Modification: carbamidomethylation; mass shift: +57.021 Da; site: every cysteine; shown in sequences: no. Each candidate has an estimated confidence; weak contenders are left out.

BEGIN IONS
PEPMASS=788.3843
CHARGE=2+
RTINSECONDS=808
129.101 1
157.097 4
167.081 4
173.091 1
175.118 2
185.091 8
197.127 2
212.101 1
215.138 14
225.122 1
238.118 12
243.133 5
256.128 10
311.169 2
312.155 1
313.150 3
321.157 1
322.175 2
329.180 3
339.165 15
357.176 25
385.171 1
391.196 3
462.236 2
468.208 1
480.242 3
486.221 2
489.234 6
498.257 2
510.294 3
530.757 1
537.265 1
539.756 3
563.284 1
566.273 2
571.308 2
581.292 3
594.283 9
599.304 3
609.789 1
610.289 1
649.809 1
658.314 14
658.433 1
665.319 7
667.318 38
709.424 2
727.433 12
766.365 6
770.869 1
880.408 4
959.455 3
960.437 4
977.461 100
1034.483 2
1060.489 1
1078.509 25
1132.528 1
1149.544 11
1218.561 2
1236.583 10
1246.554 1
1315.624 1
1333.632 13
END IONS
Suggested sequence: ELPSATPNTAGSSSTR
ID confidence: 99%
Mods: none; Elemental formula: C63H106N20O27; Error: +0.3 ppm; Matched intensity: 86%; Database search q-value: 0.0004; Neutral mass: 1574.754 Da; Stretches of unproven order: E1-L2, S12-T15
Assigned peaks: int PS-28 (157.097) | int PS-18 (167.081) | int AT (173.091) | y_1 (175.118) | int PS (185.091) | int PN (212.101) | a_2 (215.138) | b_2-18 (225.122) | int PSA-18 (238.118) | b_2 (243.133) | int PSA (256.128) | int TPN (313.150) | b_3-18 (322.175) | int PSAT (357.176) | b_5-18 (480.242) | y_10(2+) (489.234) | b_5 (498.257) | y_11-18(2+) (530.757) | y_5 (537.265) | y_11(2+) (539.756) | y_12-18(2+) (566.273) | a_6 (571.308) | b_6-18 (581.292) | y_6 (594.283) | b_6 (599.304) | y_13-18(2+) (609.789) | y_13-18(2+)+i (610.289) | y_14-18(2+) (658.314) | y_7 (665.319) | y_14(2+) (667.318) | y_8 (766.365) | y_9 (880.408) | y_10-18 (959.455) | y_10-17 (960.437) | y_10 (977.461) | y_11-18 (1060.489) | y_11 (1078.509) | y_12-17 (1132.528) | y_12 (1149.544) | y_13-18 (1218.561) | y_13 (1236.583) | y_14-18 (1315.624) | y_14 (1333.632)

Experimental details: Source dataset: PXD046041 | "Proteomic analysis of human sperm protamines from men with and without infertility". Sample source (organism): Homo sapiens. Sample details: material: sperm; extract: acid-extracted protamines, gel bands of protamine 1 and 2. Digested with trypsin. Instrument = Orbitrap Fusion Lumos.